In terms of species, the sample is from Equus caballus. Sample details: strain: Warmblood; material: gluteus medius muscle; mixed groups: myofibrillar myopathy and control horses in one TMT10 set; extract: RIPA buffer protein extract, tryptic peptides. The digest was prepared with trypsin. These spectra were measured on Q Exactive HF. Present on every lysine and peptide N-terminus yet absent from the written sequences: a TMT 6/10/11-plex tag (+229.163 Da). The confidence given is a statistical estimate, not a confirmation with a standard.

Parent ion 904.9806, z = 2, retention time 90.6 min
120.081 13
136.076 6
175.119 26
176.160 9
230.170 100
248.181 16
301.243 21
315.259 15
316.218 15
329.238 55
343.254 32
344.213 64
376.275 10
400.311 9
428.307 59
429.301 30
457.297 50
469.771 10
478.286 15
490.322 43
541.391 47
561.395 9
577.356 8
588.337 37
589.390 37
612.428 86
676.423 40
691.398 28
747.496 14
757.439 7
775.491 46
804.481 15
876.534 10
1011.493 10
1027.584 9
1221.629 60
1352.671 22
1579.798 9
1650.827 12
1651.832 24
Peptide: NIMPLSAAMFLSER [highly likely, 90%]
Formula: C77[13C]4H134N19[15N]O22S2; Monoisotopic mass: 1807.9528 Da; Mass error: -3.4 ppm; Matched intensity: 39%; Species: Equus caballus; Neutral mass: 1807.947 Da; Residues whose order the peaks leave open: P4-L5, S6-A8, M9-E13
Peak assignments:
120.081 13 Imm-F
136.076 6 n/a
175.119 26 y(1)+
176.160 9 n/a
230.170 100 whole tag
248.181 16 n/a
301.243 21 n/a
315.259 15 n/a
316.218 15 a(1)+
329.238 55 n/a
343.254 32 n/a
344.213 64 b(1)+
376.275 10 n/a
400.311 9 n/a
428.307 59 n/a
429.301 30 a(2)+
457.297 50 b(2)+
469.771 10 n/a
478.286 15 n/a
490.322 43 n/a
541.391 47 n/a
561.395 9 n/a
577.356 8 n/a
588.337 37 b(3)+
589.390 37 n/a
612.428 86 n/a
676.423 40 n/a
691.398 28 n/a
747.496 14 n/a
757.439 7 n/a
775.491 46 n/a
804.481 15 n/a
876.534 10 n/a
1011.493 10 y(9)+
1027.584 9 b(8)+
1221.629 60 y(11)+
1352.671 22 y(12)+
1579.798 9 n/a
1650.827 12 n/a
1651.832 24 n/a